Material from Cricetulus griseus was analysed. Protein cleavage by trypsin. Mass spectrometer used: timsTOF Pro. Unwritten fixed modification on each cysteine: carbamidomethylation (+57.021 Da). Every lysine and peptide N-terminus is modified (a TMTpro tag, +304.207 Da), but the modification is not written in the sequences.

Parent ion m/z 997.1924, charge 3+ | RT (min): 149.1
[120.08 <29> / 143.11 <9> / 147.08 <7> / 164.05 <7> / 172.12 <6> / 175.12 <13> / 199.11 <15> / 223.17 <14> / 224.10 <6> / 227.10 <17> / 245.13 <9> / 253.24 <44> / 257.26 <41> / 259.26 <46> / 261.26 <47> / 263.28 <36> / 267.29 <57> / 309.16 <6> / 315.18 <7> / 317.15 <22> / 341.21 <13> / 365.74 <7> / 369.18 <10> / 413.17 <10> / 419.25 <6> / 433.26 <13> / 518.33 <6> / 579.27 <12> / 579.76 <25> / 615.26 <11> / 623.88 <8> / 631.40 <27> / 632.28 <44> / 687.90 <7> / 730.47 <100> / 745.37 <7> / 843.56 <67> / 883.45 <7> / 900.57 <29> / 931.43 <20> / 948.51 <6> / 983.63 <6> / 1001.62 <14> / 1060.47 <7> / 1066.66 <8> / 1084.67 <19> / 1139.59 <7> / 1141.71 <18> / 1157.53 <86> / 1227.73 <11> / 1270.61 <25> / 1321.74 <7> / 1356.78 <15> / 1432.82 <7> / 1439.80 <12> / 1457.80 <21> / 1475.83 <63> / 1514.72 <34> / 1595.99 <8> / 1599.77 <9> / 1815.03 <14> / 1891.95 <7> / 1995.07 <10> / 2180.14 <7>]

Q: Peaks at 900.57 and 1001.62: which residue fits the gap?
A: Observed 101.05, residue mass 101.05, matched to threonine (T).

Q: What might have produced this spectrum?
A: NVLVIGTTGSQTPFLPEGELPECAR
Match confidence: 99%

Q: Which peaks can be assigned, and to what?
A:
* 730.47 = b4
* 1157.53 = y10
* 843.56 = b5
* 1475.83 = b12
* 632.28 = y5
* 1514.72 = y13
* 900.57 = b6
* 120.08 = immonium F
* 631.40 = b3
* 1270.61 = y11
* 317.15 = internal-SQT
* 1457.80 = b12-H2O
* 931.43 = y8
* 1084.67 = b8-H2O
* 1141.71 = b9-H2O
* 199.11 = internal-TP
* 1356.78 = b11-H2O
* 1001.62 = b7
* 1815.03 = b15-H2O
* 175.12 = y1
* 579.27 = y10++
* 615.26 = y5-NH3
* 245.13 = internal-PF
* 745.37 = y6
* 1060.47 = y9
* 983.63 = b7-H2O
* 518.33 = b2
* 419.25 = b1

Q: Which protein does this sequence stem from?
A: DNA-damage inducible protein 2 (LOC100753562, A0A8C2QPC3), residues 339 to 363; the same sequence is also encoded elsewhere (other genes: 1).

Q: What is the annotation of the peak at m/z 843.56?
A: For m/z 843.56, the assignment is b5: the first 5 residues (NVLVI), charge 1+.

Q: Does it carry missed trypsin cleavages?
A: The peptide contains none.

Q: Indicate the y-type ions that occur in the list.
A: y1, y5, y6, y8, y9, y10, y11 and y13.